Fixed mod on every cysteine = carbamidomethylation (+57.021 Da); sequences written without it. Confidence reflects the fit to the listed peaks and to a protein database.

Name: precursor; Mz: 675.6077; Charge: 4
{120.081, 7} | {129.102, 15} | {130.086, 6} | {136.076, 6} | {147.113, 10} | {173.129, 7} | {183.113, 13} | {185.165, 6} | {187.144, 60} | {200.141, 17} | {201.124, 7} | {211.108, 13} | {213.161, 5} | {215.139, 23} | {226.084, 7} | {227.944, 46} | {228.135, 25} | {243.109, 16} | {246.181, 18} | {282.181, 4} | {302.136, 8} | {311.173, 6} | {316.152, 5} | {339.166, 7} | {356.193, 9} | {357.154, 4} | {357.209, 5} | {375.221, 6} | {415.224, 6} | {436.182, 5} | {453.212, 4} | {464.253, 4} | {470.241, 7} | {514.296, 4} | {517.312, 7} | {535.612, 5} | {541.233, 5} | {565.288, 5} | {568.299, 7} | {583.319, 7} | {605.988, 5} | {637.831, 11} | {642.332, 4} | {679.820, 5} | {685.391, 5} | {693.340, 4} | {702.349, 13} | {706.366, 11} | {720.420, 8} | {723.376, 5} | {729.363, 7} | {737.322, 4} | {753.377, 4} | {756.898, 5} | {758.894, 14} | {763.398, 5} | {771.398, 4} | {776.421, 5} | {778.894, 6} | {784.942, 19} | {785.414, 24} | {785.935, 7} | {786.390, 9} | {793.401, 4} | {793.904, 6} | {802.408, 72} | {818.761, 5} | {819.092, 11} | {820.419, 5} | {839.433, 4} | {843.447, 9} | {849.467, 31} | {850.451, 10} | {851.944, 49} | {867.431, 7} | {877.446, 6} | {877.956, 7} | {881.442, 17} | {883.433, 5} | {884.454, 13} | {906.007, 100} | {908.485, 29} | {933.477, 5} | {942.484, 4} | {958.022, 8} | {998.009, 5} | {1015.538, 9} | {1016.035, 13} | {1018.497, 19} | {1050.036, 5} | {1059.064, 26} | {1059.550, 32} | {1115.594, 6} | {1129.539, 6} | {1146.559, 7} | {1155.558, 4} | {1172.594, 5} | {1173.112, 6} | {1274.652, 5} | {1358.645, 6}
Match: LNQNLSDVLVSLEKQHGSNTFEVK, probability 0.99
Modified residues: none | Monoisotopic mass: 2698.3926 Da | Error: +3.4 ppm | Matched intensity: 51% | Bonds covered: 18 of 23 | Neutral mass: 2698.402 Da | Stretches of unproven order: L1-N2, G17-F21
Assigned peaks: immonium F at 120.081, y1-18 at 129.102, y1-17 at 130.086, y1 at 147.113, int LS-28 at 173.129, int LS-18 at 183.113, int VL-28 at 185.165, a2 at 200.141, int LS at 201.124, b2-17 at 211.108, int VL at 213.161, b2 at 228.135, int NQ at 243.109, y2 at 246.181, int SDV at 302.136, int LSD at 316.152, b3-17 at 339.166, b3 at 356.193, int NQN at 357.154, y3-18 at 357.209, y3 at 375.221, b4-17 at 453.212, b4 at 470.241, y15^3+ at 568.299, b5 at 583.319, y16^3+ at 605.988, y11^2+ at 637.831, y12-18^2+ at 693.340, y12^2+ at 702.349, y19^3+ at 706.366, y13^2+ at 758.894, y14-18^2+ at 793.401, y14-17^2+ at 793.904, y14^2+ at 802.408, y15^2+ at 851.944, b8-17 at 867.431, y8 at 881.442, b8 at 884.454, y16^2+ at 908.485, y17^2+ at 958.022, y18^2+ at 1015.538, y18^2+ iso1 at 1016.035, y9 at 1018.497, y19-18^2+ at 1050.036, y19^2+ at 1059.064, y20^2+ at 1115.594, y10-17 at 1129.539, y10 at 1146.559, y11 at 1274.652

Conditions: The study covers Mus musculus and Heterocephalus glaber. Conditions of this sample: extract: in-gel tryptic digest. The enzyme used for digestion was trypsin. The fragmentation method was HCD, and the measurements were made on Orbitrap Exploris 480.